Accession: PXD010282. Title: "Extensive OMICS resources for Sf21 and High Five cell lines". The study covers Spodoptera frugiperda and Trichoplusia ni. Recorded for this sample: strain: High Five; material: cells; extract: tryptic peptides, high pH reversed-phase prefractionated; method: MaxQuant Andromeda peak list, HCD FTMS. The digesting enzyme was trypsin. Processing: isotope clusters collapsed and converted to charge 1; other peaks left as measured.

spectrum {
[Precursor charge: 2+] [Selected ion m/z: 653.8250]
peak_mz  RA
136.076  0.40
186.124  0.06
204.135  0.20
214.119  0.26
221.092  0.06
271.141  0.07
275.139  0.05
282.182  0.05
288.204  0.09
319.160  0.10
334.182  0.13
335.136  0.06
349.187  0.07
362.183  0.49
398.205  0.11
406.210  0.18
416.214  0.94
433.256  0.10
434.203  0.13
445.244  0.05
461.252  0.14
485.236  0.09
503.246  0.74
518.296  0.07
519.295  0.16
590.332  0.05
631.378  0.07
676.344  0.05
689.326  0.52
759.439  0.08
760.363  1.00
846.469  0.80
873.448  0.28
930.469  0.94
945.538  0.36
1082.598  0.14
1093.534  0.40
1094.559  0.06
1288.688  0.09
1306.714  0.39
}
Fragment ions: 204.135: y2 +GK; 319.160: y3 +D; 416.214: y4 +P; 503.246: y5 +S; 689.326: y6 +W; 760.363: y7 +A; 873.448: y8 +I; 930.469: y9 +G; 1093.534: y10 +Y; 214.119: b3 +GGV; 434.203: b5 +YG; 398.205: y4-H2O; 485.236: y5-H2O; 186.124: a3; 406.210: a5; 221.092: int. YG; 136.076: Imm-Y
Peptide call: GGVYGIAWSPDGK [very strong]
PTMs: none | Elemental formula: C60H87N15O18 | Precursor neutral mass: 1305.635 Da | Stretches of unproven order: G1-V3, G12-K13